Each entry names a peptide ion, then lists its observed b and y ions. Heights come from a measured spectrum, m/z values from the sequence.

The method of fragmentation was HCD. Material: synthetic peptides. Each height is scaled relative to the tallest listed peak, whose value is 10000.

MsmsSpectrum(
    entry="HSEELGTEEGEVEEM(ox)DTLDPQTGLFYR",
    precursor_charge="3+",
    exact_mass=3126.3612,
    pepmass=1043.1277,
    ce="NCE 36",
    masses=np.array([1425.701, 1198.486, 1096.542, 1012.422, 981.515, 883.379, 756.404, 655.356, 653.289, 596.267, 485.251, 483.183, 354.141, 338.182, 225.098, 175.119]),
    heights=np.array([435, 1735, 1638, 399, 10000, 544, 1490, 1333, 369, 1544, 1111, 540, 302, 589, 434, 1487]),
    label=["y12", "b11", "y9", "b9", "y8", "b8", "y6", "y5", "b6", "b5", "y3", "b4", "b3", "y2", "b2", "y1"]
)

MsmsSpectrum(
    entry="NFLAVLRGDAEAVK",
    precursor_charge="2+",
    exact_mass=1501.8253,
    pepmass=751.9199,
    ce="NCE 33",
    masses=np.array([1356.727, 1257.659, 1241.721, 1186.621, 1128.637, 1057.600, 1057.579, 986.542, 958.532, 871.515, 845.448, 814.493, 694.898, 689.346, 678.867, 658.392, 632.325, 629.333, 621.364, 593.814, 564.822, 545.308, 529.304, 529.293, 517.298, 493.775, 446.240, 375.203, 317.218, 262.119, 246.181, 147.113]),
    heights=np.array([4817, 8198, 2891, 5391, 4543, 2864, 2864, 3640, 1661, 116, 793, 1164, 1274, 777, 157, 199, 163, 742, 2247, 1760, 654, 997, 813, 813, 3245, 385, 2786, 6436, 3855, 7886, 5425, 10000]),
    label=["b13", "b12", "y12", "b11", "y11", "y10", "b10", "b9", "y9", "b8", "y8", "b7", "y13^2", "y7", "b13^2", "b6", "y6", "b12^2", "y12^2", "b11^2", "y11^2", "b5", "y10^2", "b10^2", "y5", "b9^2", "b4", "b3", "y3", "b2", "y2", "y1"]
)

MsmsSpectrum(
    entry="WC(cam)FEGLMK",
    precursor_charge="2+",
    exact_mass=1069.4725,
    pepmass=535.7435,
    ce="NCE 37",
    masses=np.array([884.400, 724.370, 577.301, 448.259, 391.237, 347.117, 278.153, 147.113]),
    heights=np.array([7778, 7603, 5020, 9160, 2083, 2205, 10000, 9248]),
    label=["y7", "y6", "y5", "y4", "y3", "b2", "y2", "y1"]
)

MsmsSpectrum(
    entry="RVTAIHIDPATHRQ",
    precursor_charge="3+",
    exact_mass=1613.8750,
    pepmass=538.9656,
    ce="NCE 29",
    masses=np.array([1074.544, 937.485, 906.516, 824.401, 791.489, 734.910, 729.894, 709.374, 678.405, 612.321, 588.330, 541.346, 537.776, 502.288, 469.246, 453.761, 440.236, 428.262, 412.704, 396.248, 355.191, 339.706, 303.178, 271.146, 147.076]),
    heights=np.array([70, 721, 932, 2273, 115, 85, 72, 7734, 1608, 396, 102, 3862, 556, 87, 385, 10000, 340, 242, 328, 1132, 2739, 6455, 166, 70, 665]),
    label=["y9", "y8", "b8", "y7", "b7", "b13^2", "y13^2", "y6", "b6", "y5", "b11^2", "b5", "y9^2", "b9^2", "y8^2", "b8^2", "y3", "b4", "y7^2", "b7^2", "y6^2", "b6^2", "y2", "y4^2", "y1"]
)

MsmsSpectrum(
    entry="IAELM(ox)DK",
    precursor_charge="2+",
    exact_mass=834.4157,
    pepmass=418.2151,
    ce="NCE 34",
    masses=np.array([722.339, 651.302, 574.291, 522.259, 409.175, 314.171, 262.140, 185.128, 147.113]),
    heights=np.array([5864, 3135, 10000, 3381, 3235, 1779, 2498, 2920, 1137]),
    label=["y6", "y5", "b5", "y4", "y3", "b3", "y2", "b2", "y1"]
)

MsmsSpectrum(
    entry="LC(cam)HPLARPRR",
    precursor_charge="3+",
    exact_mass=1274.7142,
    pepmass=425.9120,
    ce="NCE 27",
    masses=np.array([581.822, 551.309, 501.807, 433.278, 428.273, 411.181, 384.751, 328.209, 274.122, 175.119]),
    heights=np.array([4133, 456, 10000, 7739, 221, 1008, 305, 185, 1287, 1757]),
    label=["y9^2", "b9^2", "y8^2", "y7^2", "y3", "b3", "y6^2", "y5^2", "b2", "y1"]
)